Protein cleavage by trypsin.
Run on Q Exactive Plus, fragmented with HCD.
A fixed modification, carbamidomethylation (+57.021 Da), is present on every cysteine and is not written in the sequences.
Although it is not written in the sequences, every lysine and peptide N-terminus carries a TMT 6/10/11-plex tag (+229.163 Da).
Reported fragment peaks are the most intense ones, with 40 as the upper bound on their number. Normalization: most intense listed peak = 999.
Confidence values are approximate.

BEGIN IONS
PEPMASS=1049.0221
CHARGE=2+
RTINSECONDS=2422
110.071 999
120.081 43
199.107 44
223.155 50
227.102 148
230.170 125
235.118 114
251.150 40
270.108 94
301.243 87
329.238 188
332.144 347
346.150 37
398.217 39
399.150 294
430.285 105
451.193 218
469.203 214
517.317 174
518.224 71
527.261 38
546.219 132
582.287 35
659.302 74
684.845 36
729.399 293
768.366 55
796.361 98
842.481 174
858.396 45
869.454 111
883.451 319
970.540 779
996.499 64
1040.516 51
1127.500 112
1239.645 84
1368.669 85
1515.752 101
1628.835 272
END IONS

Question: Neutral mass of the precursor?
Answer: That works out to 2096.030 Da: (m/z − 1.00728) × 2.

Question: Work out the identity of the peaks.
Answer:
* 110.07 = immonium H
* 970.54 = b7
* 332.14 = y3
* 883.45 = b14++
* 399.15 = internal PGDE
* 729.40 = b5
* 1628.84 = b13
* 451.19 = y4-H2O
* 469.20 = y4
* 329.24 = b1
* 842.48 = b6
* 517.32 = b3
* 227.10 = internal PE
* 546.22 = internal PGDEF
* 230.17 = cleaved tag
* 235.12 = internal HP
* 1127.50 = y10
* 430.29 = b2
* 1515.75 = b12
* 270.11 = internal PGD
* 301.24 = a1
* 1239.65 = b10
* 659.30 = internal PGDEFL
* 996.50 = b16++
* 223.16 = internal LH-CO
* 858.40 = y7
* 199.11 = internal PE-CO
* 120.08 = immonium F
* 251.15 = internal LH
* 398.22 = internal FLH
* 527.26 = internal EFLH
* 582.29 = y5

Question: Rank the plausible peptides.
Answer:
* VTSPDIQPGDEFLHPES: very strong, 99%

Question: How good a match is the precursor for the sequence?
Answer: Calculated m/z: 1049.0205; error: +1.5 ppm.

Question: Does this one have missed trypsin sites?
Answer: There are none.

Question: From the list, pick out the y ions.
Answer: y3, y4, y5, y7 and y10.

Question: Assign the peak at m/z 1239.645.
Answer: You are looking at b10 at m/z 1239.645, which corresponds to the first 10 residues (VTSPDIQPGD), charge 1+.